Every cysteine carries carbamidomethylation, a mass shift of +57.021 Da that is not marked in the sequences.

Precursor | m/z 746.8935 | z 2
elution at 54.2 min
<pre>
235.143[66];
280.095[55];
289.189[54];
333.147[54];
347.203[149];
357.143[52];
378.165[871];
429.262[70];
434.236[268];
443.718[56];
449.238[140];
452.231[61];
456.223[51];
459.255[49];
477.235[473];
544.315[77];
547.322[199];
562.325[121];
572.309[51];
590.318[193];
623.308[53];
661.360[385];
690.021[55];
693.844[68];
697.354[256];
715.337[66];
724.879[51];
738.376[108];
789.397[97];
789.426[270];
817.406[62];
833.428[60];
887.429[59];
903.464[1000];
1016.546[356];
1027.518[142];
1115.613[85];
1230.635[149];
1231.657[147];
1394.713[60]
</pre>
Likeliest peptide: VYDVLNQNLSATR
Confidence: 99%
Lower-ranked matches: none
PTMs: none | Molecular formula: C64H105N19O22 | Calculated mass: 1491.7682 Da | Error: +2.9 ppm | Cleavages seen: 10 of 12 | Observed mass: 1491.772 Da | Order not fixed by the main ion series: A11-R13
Peak labels:
m/z 903.464: y(8)
m/z 378.165: b(3)
m/z 477.235: b(4)
m/z 661.360: y(6)
m/z 1016.546: y(9)
m/z 789.426: y(7)
m/z 434.236: y(4)
m/z 697.354: y(12)++
m/z 547.322: y(5)
m/z 590.318: b(5)
m/z 347.203: y(3)
m/z 1230.635: y(11)
m/z 449.238: a(4)
m/z 562.325: a(5)
m/z 738.376: p-NH3++
m/z 1115.613: y(10)
m/z 235.143: a(2)
m/z 452.231: y(8)++
m/z 443.718: y(8)-NH3++
m/z 572.309: b(5)-H2O

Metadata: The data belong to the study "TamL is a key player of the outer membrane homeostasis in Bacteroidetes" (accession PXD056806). Sample: Flavobacterium johnsoniae. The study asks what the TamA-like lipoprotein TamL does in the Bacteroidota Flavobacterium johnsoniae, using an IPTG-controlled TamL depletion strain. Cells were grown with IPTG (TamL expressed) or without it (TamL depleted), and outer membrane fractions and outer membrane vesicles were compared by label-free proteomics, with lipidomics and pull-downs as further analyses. Sample conditions: medium: CYE medium. Protease for the digest: trypsin. Tandem mass spectra were obtained on timsTOF Pro.